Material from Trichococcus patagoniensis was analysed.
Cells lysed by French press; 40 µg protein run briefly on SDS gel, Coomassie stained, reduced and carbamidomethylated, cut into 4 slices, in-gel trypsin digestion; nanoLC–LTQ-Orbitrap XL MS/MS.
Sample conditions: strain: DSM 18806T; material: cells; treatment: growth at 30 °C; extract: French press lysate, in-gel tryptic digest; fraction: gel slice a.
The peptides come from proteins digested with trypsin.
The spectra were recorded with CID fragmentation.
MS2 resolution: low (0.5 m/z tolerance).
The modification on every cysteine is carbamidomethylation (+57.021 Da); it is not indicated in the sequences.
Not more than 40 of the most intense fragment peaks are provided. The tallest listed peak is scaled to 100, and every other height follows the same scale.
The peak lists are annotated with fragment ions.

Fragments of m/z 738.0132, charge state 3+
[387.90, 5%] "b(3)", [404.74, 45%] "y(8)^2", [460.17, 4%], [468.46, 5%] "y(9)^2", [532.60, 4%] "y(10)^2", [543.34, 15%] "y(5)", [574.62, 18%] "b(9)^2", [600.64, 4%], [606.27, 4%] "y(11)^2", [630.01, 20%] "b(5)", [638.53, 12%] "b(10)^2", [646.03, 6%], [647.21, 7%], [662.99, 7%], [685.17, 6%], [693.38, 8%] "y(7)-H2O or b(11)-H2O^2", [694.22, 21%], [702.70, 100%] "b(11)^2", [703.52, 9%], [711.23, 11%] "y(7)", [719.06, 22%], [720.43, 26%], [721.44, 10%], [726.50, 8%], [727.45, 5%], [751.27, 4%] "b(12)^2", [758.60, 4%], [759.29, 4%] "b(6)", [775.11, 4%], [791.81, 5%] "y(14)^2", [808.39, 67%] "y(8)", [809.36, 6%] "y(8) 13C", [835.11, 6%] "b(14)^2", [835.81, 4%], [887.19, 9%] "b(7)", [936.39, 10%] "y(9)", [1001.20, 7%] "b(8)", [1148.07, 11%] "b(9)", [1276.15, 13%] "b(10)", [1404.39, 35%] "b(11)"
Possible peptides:
- MQQNQEQNFQQPPAPEAAR | 0.99
Mods: none
Bonds covered: 10 of 18
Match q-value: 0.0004
Protein: ATP-dependent Clp protease ATP-binding subunit ClpE (C8U37_10190, A0A2T5IR01)
Location: 69-87
Observed mass: 2211.018 Da
Residues the ladder does not order: M1-Q3, N4-Q5, P13-A14, P15-R19